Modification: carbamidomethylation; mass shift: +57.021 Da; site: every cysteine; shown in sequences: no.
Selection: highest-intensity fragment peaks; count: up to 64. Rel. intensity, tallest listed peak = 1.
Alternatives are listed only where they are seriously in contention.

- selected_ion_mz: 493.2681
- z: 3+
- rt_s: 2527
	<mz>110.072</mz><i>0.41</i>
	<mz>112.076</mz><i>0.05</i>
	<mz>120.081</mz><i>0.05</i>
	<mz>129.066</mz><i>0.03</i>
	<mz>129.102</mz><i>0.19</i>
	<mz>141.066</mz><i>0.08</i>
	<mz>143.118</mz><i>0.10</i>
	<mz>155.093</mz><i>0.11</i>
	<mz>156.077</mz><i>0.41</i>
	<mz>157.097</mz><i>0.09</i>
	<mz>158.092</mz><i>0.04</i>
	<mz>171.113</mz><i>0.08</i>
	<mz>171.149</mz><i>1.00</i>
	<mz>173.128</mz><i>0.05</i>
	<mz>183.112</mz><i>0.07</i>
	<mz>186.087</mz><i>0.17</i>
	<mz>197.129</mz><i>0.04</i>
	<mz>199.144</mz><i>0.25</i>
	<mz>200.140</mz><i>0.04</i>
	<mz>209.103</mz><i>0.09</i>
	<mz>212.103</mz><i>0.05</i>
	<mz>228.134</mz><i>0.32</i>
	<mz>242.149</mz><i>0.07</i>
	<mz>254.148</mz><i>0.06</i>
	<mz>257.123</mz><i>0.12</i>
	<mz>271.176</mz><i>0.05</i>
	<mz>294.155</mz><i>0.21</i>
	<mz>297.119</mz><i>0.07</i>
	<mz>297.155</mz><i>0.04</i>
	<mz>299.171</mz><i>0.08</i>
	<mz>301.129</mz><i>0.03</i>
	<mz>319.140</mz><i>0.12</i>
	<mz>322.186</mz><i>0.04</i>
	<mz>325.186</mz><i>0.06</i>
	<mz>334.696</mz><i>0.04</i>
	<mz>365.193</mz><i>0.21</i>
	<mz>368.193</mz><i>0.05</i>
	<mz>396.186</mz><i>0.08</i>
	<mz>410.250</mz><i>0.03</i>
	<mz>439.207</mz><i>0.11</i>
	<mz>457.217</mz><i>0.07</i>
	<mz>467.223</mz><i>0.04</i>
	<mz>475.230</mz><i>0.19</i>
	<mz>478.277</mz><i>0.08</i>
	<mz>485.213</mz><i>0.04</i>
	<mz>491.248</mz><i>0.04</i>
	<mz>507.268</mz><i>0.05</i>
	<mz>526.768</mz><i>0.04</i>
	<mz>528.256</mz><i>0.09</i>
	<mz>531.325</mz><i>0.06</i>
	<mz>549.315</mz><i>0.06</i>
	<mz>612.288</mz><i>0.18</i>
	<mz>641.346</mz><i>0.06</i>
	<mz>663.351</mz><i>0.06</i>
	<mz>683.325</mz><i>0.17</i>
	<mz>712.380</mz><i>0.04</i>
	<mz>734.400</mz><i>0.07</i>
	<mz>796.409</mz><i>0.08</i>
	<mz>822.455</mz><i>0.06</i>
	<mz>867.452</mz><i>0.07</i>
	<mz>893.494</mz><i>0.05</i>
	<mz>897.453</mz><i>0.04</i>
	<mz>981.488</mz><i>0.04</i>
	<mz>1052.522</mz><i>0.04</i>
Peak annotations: a2 171.149 | imm. H 110.072 | y1 156.077 | b2 199.144 | y3 475.230 | y4 612.288 | y5 683.325 | y2 319.140 | int ANA 257.123 | y6 796.409 | y7 867.452 | y8++ 491.248 | y9++ 526.768 | y8 981.488 | y9 1052.522 | int LAH 322.186 | int AG 129.066
Peptide: VVAGVANALAHRYH
Conf.: 90%
Molecular formula: C66H104N22O17
Calculated mass: 1476.7950 Da
Precursor error: -8.5 ppm
Share of listed intensity explained: 47%
Species: Bos taurus
Precursor neutral mass: 1476.782 Da

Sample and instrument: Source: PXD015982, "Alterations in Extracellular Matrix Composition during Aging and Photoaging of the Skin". Taxon: Homo sapiens. The sample: material: skin, inner arm (sun-protected); extract: cellular fraction (NaCl/CHAPS). The proteins had been digested by trypsin. Recorded on LTQ Orbitrap Velos.